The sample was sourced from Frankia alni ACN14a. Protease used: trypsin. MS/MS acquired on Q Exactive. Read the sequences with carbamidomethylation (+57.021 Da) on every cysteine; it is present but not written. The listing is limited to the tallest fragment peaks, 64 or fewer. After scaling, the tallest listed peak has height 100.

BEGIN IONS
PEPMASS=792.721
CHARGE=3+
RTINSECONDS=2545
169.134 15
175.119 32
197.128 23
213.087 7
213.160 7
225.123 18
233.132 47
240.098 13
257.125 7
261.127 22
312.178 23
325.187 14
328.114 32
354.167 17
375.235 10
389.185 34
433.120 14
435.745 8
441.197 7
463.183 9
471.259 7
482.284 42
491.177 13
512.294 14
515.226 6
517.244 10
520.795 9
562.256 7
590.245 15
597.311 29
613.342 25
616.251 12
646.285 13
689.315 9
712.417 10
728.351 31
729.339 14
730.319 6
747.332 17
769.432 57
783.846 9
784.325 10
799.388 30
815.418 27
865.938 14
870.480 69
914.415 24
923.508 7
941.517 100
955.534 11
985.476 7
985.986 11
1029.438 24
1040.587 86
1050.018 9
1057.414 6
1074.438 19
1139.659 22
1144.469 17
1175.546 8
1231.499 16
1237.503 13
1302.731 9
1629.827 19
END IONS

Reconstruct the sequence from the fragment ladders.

At charge 3+, a precursor m/z of 792.721 gives a neutral mass of 2375.141 Da.

y fragments, read from the C-terminus, starting with one water and one proton (19.018):
y1 175.119: +156.101 = R
y3 375.235: +200.116 = perhaps L/I + S, or T + V (order unknown)
y4 512.294: +137.059 = H
y5 613.342: +101.048 = T
y6 712.417: +99.075 = V
y7 769.432: +57.015 = G
y8 870.480: +101.048 = T
y9 941.517: +71.037 = A
y10 1040.587: +99.070 = V
y11 1139.659: +99.072 = V
y ion 1629.827: +490.168 = a gap that this step does not resolve
From the last y ion to the intact peptide (MH+): 746.32 = a gap that this step does not resolve

Reading from the N-terminal end, the b series starts at a proton (1.007):
b2 261.127: +260.120 = perhaps L/I + M(+15.99), or P + Y (order unknown)
b3 389.185: +128.058 = Q
b4 517.244: +128.059 = Q
b5 646.285: +129.041 = E
b6 747.332: +101.047 = T
b ion 1074.438: +327.106 = a gap that this step does not resolve
b ion 1237.503: +163.065 = Y

Partial sequence: (260.120 Da)QQET(327.106 Da)YVVATGVTH(200.116 Da)R.

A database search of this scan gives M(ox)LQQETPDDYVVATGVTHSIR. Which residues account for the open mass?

M(ox)L weighs 260.119, for the gap of 260.120.
PDD weighs 327.107, for the gap of 327.106.
SI weighs 200.116, for the gap of 200.116.
Its calculated mass is 2375.143 Da, and the precursor gives 2375.141.

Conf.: 99%
Identified fragments:
175.12  y1
375.24  y3
512.29  y4
613.34  y5
712.42  y6
769.43  y7
870.48  y8
435.75  y8²⁺
941.52  y9
471.26  y9²⁺
1040.59  y10
520.80  y10²⁺
1139.66  y11
1629.83  y15
815.42  y15²⁺
865.94  y16²⁺
261.13  b2
389.19  b3
517.24  b4
646.29  b5
747.33  b6
1074.44  b9
1237.50  b10
923.51  y9-H2O
985.48  y18-H2O²⁺
985.99  y18-NH3²⁺
197.13  b2-CH4SO
325.19  b3-CH4SO
1057.41  b9-NH3
233.13  a2
213.09  internal PD
257.13  internal QQ
328.11  internal PDD
491.18  internal PDDY
590.25  internal PDDYV
689.32  internal PDDYVV